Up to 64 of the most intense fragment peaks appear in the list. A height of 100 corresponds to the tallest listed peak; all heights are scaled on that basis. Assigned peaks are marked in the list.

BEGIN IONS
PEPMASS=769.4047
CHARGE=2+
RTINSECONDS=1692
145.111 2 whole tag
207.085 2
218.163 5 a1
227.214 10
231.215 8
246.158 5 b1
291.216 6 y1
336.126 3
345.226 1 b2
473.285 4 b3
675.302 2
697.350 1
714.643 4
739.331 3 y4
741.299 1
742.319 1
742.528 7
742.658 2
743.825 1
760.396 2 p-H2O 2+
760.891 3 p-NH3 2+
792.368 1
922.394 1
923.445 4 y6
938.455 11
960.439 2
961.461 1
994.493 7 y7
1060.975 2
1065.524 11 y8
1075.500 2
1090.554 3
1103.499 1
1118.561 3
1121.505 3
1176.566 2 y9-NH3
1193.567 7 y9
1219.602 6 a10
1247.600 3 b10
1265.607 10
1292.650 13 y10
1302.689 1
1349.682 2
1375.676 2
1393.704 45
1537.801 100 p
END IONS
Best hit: (itraq4)-TVQAAAIC(cam)HEK(itraq4), carrying a sodium ion in place of a proton (+21.982 Da) at an undetermined site - high
Protein: Phosphate acetyltransferase (pta, A0A378VZW4)

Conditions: Species of origin: Neisseria gonorrhoeae. Conditions of this sample: material: cells; medium: GC agar; time: 20 h growth; extract: whole-cell lysate, tryptic peptides; itraq channels: reference strain ATCC 49226 (114) and three cephalosporin-resistant clinical isolates (115, 116, 117). Cleaved with trypsin. The instrument used was Q Exactive.